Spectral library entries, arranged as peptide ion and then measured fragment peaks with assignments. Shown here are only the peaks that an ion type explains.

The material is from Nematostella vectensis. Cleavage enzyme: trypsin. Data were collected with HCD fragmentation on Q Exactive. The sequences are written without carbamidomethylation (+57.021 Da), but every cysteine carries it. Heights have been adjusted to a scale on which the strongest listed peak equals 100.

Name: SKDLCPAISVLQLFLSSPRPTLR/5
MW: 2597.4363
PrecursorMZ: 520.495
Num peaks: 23
242.149 9 int(LQ)
282.181 27 int(PAI)
386.687 9 b7^2+
389.148 5 int(DLC)
413.747 7 y7^2+
443.227 5 b8^2+
457.266 39 y8^2+
461.273 7 int(LFLS)
468.283 5 int(PAISV)
477.736 6 b9-18^2+
513.806 76 y9^2+
587.339 100 y10^2+
604.276 33 b5
643.883 81 y11^2+
699.402 10 y12-17^2+
707.913 22 y12^2+
764.454 33 y13^2+
772.360 9 b7
813.978 7 y14^2+
857.500 32 y15^2+
885.447 7 b8
896.494 7 y8-17
949.564 9 y17^2+
Est. probability: 99%

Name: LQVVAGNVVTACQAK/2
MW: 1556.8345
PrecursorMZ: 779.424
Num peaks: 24
129.102 36 y1-18
130.086 3 y1-17
147.113 7 y1
218.150 3 y2
225.123 14 b2-17
228.133 3 int(QV)
242.150 100 b2
243.109 3 int(AGN)
289.096 2 int(CQ)
313.188 3 int(NVV)
327.202 2 int(QVV)
341.218 39 b3
371.227 3 int(VVTA)
440.289 4 b4
506.237 13 y4
577.275 10 y5
678.325 22 y6
777.389 20 y7
876.467 7 y8
990.499 7 y9
1047.526 32 y10
1118.562 34 y11
1217.638 18 y12
1316.695 21 y13
Est. probability: 99%

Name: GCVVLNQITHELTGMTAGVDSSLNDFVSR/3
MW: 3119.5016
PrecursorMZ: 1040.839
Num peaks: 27
215.140 8 int(IT)
218.059 9 b2
262.150 13 y2
317.127 28 b3
361.219 8 y3
416.195 9 b4
508.286 30 y4
605.294 8 y5-18
623.310 8 y5
737.359 13 y6
752.882 9 b14-18^2+
761.890 10 b14^2+
850.434 26 y7
869.434 8 b16-17^2+
877.924 9 b16^2+
937.478 16 y8
1024.514 55 y9
1139.533 100 y10
1238.597 15 y11
1251.607 11 b11
1295.622 94 y12
1364.693 30 b12
1366.677 47 y13
1465.744 14 b13
1467.720 25 y14
1653.798 12 b15
1655.784 9 y16
Est. probability: 99%

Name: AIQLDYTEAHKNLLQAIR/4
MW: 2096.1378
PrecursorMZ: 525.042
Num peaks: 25
157.134 100 a2
175.119 25 y1
185.129 21 b2
200.140 14 int(NL-28)
201.123 19 int(LD-28)
209.103 9 int(AH)
214.155 17 int(IQ-28)
228.134 10 int(NL)
229.118 18 int(LD)
242.150 12 int(IQ)
313.187 10 b3
359.240 19 y3
478.306 8 y8^2+
487.299 51 y4
546.835 22 y9^2+
582.357 18 y10^2+
600.383 25 y5
646.877 12 y11^2+
697.399 48 y12^2+
713.465 14 y6
778.928 26 y13^2+
827.513 44 y7
827.939 8 y14-17^2+
836.443 41 y14^2+
955.602 24 y8
Est. probability: 99%

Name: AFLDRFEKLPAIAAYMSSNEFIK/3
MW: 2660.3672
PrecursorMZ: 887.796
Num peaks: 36
191.117 35 a2
219.112 30 b2
260.197 13 y2
282.181 62 int(LPA)
353.218 30 int(PAIA)
407.264 18 y3
424.256 19 int(PAIAA)
551.807 28 b9-18^2+
552.306 28 b9-18^2+ iso1
560.812 40 b9^2+
609.339 10 b10^2+
609.840 14 b10^2+ iso1
644.855 36 b11^2+
650.350 12 y5
701.401 26 b12^2+
701.897 28 b12^2+ iso1
736.916 15 b13^2+
737.387 30 y6
750.396 11 b6
771.390 20 y14^2+
772.433 17 b14^2+
824.416 75 y7
879.434 68 b7
955.453 96 y8
1007.531 51 b8
1092.620 29 a9
1102.608 32 b9-18
1118.515 100 y9
1120.619 84 b9
1189.555 86 y10
1260.589 95 y11
1373.677 25 y12
1444.725 10 y13
1445.724 12 y13 iso1
1541.766 23 y14
1542.756 24 y14 iso1
Est. probability: 99%

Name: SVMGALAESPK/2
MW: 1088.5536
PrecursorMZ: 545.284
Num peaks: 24
84.045 3 immonium E-18
84.081 2 immonium K-17
86.097 21 immonium L/I
104.053 40 immonium M
129.102 9 y1-18
147.112 4 y1
159.113 100 a2
187.108 46 b2
189.070 6 int(MG)
244.166 12 y2
260.107 8 int(MGA)
313.186 1 y3-18
331.198 11 y3
357.156 1 b4-18
442.227 1 y4-18
443.720 1 y9-17^2+
452.232 2 y9^2+
460.237 4 y4
531.280 12 y5
644.363 10 y6
715.398 7 y7
754.402 1 y8-18
772.418 34 y8
903.458 31 y9
Est. probability: 99%